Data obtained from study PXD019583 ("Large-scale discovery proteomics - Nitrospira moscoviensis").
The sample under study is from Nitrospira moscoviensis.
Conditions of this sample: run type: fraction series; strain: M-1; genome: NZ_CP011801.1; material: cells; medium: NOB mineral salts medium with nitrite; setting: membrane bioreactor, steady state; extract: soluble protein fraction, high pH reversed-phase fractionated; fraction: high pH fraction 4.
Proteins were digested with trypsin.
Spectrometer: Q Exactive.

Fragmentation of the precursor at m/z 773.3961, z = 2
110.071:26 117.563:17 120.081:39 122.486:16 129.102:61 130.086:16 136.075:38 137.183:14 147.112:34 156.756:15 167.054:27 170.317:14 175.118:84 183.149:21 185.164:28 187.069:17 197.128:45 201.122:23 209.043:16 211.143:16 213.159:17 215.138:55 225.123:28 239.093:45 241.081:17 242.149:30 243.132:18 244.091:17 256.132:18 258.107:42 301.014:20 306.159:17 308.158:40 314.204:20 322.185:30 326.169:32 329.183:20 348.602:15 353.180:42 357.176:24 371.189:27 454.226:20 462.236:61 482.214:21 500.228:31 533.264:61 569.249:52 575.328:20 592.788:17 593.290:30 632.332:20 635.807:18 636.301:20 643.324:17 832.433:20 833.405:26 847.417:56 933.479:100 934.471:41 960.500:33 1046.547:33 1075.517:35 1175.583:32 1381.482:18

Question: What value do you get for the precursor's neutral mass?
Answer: 1544.778 Da, found by subtracting 1.00728 from the m/z and multiplying the difference by 2.

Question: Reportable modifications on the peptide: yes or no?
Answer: No, none to report.

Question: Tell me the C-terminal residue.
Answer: Arginine, R.

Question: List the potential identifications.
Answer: EIQEITEQLGVMR 99%

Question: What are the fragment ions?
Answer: 933.48 y8 | 175.12 y1 | 462.24 y4 | 215.14 a2 | 353.18 b3-H2O | 1046.55 y9 | 1175.58 y10 | 500.23 b4 | 225.12 b2-H2O | 371.19 b3 | 482.21 b4-H2O | 832.43 y7 | 575.33 y5 | 243.13 b2 | 643.32 y11-H2O²⁺ | 306.16 y2

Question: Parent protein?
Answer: Putative Murein hydrolase EnvC (NITMOv2_3559, A0A0K2GG90), residues 94 to 106.

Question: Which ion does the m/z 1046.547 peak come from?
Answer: m/z 1046.547 is identified as y9, representing the last 9 residues (ITEQLGVMR), charge 1+.

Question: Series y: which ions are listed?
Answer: y1, y2, y4, y5, y7, y8, y9 and y10.

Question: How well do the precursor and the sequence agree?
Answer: Computed m/z 773.4007, giving -5.9 ppm error.